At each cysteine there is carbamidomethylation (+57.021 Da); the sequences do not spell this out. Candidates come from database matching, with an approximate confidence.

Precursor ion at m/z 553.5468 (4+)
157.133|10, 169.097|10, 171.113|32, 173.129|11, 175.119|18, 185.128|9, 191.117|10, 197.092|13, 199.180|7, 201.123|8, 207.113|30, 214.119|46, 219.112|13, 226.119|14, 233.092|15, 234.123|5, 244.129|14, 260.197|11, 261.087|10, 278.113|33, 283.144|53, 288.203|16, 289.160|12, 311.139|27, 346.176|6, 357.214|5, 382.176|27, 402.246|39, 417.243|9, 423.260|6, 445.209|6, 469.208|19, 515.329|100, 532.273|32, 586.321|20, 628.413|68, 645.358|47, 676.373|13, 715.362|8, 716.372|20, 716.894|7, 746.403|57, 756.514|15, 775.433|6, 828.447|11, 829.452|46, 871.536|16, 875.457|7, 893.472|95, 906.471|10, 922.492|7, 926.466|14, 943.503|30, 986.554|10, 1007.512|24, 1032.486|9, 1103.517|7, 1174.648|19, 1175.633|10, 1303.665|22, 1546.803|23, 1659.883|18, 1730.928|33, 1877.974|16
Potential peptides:
1) VAYFALDKESTDDKIILNR: firm
PTMs: none
Formula: C99H159N25O32
Calculated mass: 2210.1583 Da
Matched intensity: 33%
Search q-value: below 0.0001
From protein: glutamine--tRNA ligase (SMACR_03036, A0A8S8ZTZ8)
Position in protein: 622-640
Protein's organism: Sordaria macrospora
Observed mass: 2210.158 Da
Order not shown by the fragments: V1-A2, D7-E9, S10-T11
Ion assignments:
175.119	y1
289.160	y2
402.246	y3
515.329	y4
628.413	y5
756.514	y6
871.536	y7
986.554	y8
1174.648	y10
1546.803	y13
1659.883	y14
1730.928	y15
1877.974	y16
171.113	b2
357.214	internal LDK
382.176	internal AYF
Likely co-fragmented peptide: VNFTIDEIR, 2+, precursor 553.79. Ions: b2 214.119, y2 288.203, y3 417.243, y4 532.273, y5 645.358, y6 746.403, y7 893.472, y8 1007.512

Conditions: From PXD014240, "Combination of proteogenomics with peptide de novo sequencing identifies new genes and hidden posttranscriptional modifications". Source organism: Sordaria macrospora. Sample details: strain: R19027 (wild type); genotype: wild type; genome: PRJNA391581; material: mycelium; time: 7 days; medium: BMM liquid medium; method: trypsin digestion, pH 8. The protease used was trypsin.